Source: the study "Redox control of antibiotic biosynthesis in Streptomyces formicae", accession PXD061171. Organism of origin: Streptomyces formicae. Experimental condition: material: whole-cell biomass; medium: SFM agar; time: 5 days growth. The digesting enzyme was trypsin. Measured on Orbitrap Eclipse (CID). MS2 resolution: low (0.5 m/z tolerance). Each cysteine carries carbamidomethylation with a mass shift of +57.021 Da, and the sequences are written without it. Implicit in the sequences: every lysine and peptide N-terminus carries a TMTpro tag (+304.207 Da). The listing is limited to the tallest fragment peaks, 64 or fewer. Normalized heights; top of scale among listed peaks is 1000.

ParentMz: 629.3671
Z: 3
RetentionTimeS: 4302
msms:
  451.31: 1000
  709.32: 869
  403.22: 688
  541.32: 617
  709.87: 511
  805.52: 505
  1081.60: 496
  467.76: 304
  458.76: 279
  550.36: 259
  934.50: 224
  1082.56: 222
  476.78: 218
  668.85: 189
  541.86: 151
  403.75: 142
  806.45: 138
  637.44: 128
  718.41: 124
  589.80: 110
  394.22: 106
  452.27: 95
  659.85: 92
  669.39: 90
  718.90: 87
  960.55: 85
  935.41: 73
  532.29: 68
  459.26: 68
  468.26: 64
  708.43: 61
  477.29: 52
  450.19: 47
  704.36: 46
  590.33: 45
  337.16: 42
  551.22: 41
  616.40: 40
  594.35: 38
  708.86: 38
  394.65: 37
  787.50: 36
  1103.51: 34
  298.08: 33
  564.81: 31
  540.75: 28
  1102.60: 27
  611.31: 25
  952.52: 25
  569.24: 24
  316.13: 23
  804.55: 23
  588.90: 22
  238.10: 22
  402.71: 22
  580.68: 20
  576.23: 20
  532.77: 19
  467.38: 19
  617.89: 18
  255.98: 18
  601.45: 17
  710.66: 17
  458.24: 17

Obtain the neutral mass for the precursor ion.
By the relation M = (m/z − 1.00728) × 3, M is 1885.079 Da.

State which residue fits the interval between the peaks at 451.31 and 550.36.
It works out to 99.05, which fits valine (V) (residue mass 99.07).

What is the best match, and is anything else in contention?
SALQTEFPASVK, 99%

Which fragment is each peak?
403.22 (y(5)^2 or b(5)^2) | 451.31 (y(1)) | 452.27 (y(1) M+1) | 458.76 (b(6)-H2O^2) | 467.76 (b(6)^2) | 476.78 (y(6)^2) | 541.32 (y(7)^2 or b(7)^2) | 550.36 (y(2)) | 551.22 (y(2) M+1) | 589.80 (b(8)^2) | 616.40 (b(9)-H2O^2) | 637.44 (y(3)) | 659.85 (b(10)-H2O^2) | 668.85 (b(10)^2) | 704.36 (b(4)) | 708.43 (y(4)) | 709.32 (b(11)-H2O^2) | 718.41 (b(11)^2) | 805.52 (y(5) or b(5)) | 934.50 (b(6)) | 935.41 (b(6) M+1) | 952.52 (y(6)) | 1081.60 (y(7) or b(7))

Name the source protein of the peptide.
Alpha-glucosides-binding periplasmic protein AglE (KY5_3136, A0A291Q9P4), residues 283 to 294.

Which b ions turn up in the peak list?
b4, b6, b8, b10 and b11.

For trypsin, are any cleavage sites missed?
Missed sites: 0.

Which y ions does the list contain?
y1, y2, y3, y4 and y6.